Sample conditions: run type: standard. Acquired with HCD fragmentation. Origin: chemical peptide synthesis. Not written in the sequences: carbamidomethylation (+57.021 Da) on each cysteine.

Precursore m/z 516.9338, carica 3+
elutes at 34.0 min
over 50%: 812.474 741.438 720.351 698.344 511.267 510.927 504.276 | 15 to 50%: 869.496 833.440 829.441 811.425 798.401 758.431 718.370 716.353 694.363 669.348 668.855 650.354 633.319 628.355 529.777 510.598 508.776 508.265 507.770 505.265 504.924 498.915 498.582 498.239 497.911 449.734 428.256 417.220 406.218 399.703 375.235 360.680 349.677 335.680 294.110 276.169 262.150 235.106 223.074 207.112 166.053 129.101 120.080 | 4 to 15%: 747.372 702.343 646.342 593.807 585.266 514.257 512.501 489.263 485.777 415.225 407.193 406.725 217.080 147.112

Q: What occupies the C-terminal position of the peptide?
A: Arginine, written R.

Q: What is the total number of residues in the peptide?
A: 13 residues.

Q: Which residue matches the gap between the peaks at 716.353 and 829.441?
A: The gap is 113.088, which matches leucine or isoleucine (L/I), residue mass 113.084.

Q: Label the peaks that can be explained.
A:
217.080  int SE
262.150  y2
349.677  b6-H2O^2
360.680  y6^2
375.235  y3
406.218  b7-H2O^2
415.225  b7^2
417.220  y7^2
449.734  b8-H2O^2
504.276  y4
508.265  y9-H2O^2
510.927  precursor-H2O^3
511.267  precursor-H2O^3 13C
514.257  b9-H2O^2
585.266  b5-H2O
633.319  y5
698.344  b6-H2O
702.343  y6-H2O
716.353  b6
720.351  y6
811.425  b7-H2O
829.441  b7
833.440  y7

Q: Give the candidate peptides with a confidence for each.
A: ETERSLLSEELSR
Estimated confidence: secure, 99%
Also possible: none close

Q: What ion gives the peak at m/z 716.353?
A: mz=716.353; ion=b6; description=the first 6 residues (ETERSL), charge 1+

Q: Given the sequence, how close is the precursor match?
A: A theoretical m/z of 516.9336 puts the error at +0.3 ppm.

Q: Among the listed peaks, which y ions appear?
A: y2, y3, y4, y5, y6 and y7.

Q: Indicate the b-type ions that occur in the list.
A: b6 and b7.